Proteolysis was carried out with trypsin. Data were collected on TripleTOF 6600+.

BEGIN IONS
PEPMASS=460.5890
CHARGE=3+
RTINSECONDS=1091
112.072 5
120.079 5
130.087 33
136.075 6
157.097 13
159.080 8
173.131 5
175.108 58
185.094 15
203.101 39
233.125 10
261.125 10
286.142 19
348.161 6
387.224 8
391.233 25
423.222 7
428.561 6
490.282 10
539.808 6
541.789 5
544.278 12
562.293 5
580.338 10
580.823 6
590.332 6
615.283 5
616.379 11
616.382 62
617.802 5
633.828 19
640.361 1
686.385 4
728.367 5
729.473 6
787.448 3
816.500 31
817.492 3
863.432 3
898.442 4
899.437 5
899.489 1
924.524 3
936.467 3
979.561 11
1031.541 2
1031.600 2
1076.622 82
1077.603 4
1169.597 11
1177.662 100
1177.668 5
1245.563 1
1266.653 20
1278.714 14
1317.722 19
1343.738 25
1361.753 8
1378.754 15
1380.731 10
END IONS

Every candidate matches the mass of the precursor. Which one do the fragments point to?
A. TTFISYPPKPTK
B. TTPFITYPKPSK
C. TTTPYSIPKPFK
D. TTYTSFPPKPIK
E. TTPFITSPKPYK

Best fit: C

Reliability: 99%
Explained peaks: 1177.662 = y10, 1076.622 = y9, 616.382 = y5, 175.108 = a2, 203.101 = b2, 130.087 = y1-NH3, 816.500 = y7, 391.233 = y3, 286.142 = b3-H2O, 185.094 = b2-H2O, 1278.714 = y11, 979.561 = y8, 261.125 = internal PY, 490.282 = y8++, 580.338 = y10-H2O++, 136.075 = imm Y, 580.823 = y10-NH3++, 729.473 = y6, 120.079 = imm F, 686.385 = internal PYSIPK